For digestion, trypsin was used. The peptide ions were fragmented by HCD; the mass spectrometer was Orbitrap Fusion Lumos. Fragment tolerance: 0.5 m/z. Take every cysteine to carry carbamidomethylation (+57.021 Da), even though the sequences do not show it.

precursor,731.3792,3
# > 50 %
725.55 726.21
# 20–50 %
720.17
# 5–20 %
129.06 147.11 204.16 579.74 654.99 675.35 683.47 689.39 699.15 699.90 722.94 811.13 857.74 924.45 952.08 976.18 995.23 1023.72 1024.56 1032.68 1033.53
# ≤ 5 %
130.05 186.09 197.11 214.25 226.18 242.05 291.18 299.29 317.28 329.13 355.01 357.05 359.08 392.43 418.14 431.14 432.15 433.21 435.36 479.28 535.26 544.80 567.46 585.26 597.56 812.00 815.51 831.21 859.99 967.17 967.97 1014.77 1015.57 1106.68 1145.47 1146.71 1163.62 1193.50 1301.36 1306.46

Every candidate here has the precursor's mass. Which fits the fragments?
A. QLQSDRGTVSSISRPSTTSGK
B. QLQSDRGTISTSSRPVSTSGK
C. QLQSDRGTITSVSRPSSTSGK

It's B: QLQSDRGTISTSSRPVSTSGK.

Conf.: 0.98
Explained peaks: y(1)-H2O+ at 129.06; y(1)+ at 147.11; y(2)-H2O+ at 186.09; y(2)+ at 204.16; a(2)+ at 214.25; b(2)+ at 242.05; y(3)+ at 291.18; y(5)+ at 479.28; y(11)-H2O++ at 544.80; b(11)-H2O++ at 585.26; y(12)++ at 597.56; y(7)+ at 675.35; precursor-H2O+++ at 725.55; y(16)++ at 811.13; b(16)++ at 857.74; y(19)++ at 976.18; b(19)++ at 995.23; b(20)++ or y(20)-H2O++ at 1023.72; y(20)++ at 1032.68; y(12)+ at 1193.50